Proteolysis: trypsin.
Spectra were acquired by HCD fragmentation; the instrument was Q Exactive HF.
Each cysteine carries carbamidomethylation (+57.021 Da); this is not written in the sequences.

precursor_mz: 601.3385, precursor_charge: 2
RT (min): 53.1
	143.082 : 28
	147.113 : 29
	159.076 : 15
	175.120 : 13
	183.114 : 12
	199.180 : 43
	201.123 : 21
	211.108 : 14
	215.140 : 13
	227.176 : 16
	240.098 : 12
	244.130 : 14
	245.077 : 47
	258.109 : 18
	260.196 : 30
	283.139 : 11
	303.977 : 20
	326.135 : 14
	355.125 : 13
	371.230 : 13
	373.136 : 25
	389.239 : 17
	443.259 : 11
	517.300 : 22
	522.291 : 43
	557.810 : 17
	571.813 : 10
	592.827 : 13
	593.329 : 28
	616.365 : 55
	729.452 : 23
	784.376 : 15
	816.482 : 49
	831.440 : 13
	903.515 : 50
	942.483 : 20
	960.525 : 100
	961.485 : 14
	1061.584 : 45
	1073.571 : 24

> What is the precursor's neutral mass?
In daltons, 1200.662, from (m/z − 1.00728) × 2.

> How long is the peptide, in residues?
Number of residues: 10.

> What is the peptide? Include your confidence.
  KLEAELEELK: 0.99

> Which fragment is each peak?
- 147.113: y1
- 260.196: y2
- 371.230: b3
- 389.239: y3
- 592.827: precursor-NH3^2
- 831.440: y7
- 942.483: b8
- 1073.571: y9
Probable second peptide in the scan: AATGSSIVQELK, 2+, precursor 602.33. Ions: b2 143.082, b3 244.130, y4 517.300, y5 616.365, y6 729.452, y7 816.482, y8 903.515, y10 1061.584